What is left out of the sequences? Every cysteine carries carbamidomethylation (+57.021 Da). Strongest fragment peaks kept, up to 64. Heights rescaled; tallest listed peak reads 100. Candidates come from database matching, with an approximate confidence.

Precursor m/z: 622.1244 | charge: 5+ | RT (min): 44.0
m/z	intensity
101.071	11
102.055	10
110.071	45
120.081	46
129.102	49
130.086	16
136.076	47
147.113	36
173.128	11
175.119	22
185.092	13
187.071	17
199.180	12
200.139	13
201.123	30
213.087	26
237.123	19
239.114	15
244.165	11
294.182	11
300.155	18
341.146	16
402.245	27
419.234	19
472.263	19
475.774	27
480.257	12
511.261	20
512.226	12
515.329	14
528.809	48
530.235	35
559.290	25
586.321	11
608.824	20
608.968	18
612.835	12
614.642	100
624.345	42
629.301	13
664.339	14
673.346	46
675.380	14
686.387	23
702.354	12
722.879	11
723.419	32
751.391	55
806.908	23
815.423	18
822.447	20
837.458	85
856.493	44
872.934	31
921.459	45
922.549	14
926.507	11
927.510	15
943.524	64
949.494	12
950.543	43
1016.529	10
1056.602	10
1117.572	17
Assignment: RPQELVNLLSDPDQGVEVTGHFETAKAR
Estimated probability: 0.99
Chemical formula: C134H216N40O45 | Calculated monoisotopic mass: 3105.5843 Da | Error: +0.4 ppm | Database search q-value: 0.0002 | Residues the ladder does not order: R1-E4, L9-D11, E23-A27
Peaks accounted for:
mz,ion
175.12,y1
675.38,y6
822.45,y7
480.26,y8²⁺
1016.53,y9
1117.57,y10
559.29,y10²⁺
608.82,y11²⁺
673.35,y12²⁺
722.88,y13²⁺
751.39,y14²⁺
815.42,y15²⁺
872.93,y16²⁺
921.46,y17²⁺
614.64,y17³⁺
511.26,b4
624.35,b5
723.42,b6
837.46,b7
419.23,b7²⁺
950.54,b8
475.77,b8²⁺
664.34,y12-H2O²⁺
806.91,y15-NH3²⁺
922.55,a8
173.13,internal-LS-CO
185.09,internal-DP-CO
200.14,internal-AK
201.12,internal-LS
213.09,internal-DP
341.15,internal-PDQ
101.07,imm Q
102.06,imm E
110.07,imm H
120.08,imm F

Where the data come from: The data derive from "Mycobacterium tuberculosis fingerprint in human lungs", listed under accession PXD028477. The study's record names Homo sapiens and Mycobacterium tuberculosis H37Rv. Recorded for this sample: material: exhaled breath condensate; extract: total protein, trypsin digest. Enzyme used for proteolysis: trypsin. Spectra were acquired on Q Exactive HF-X.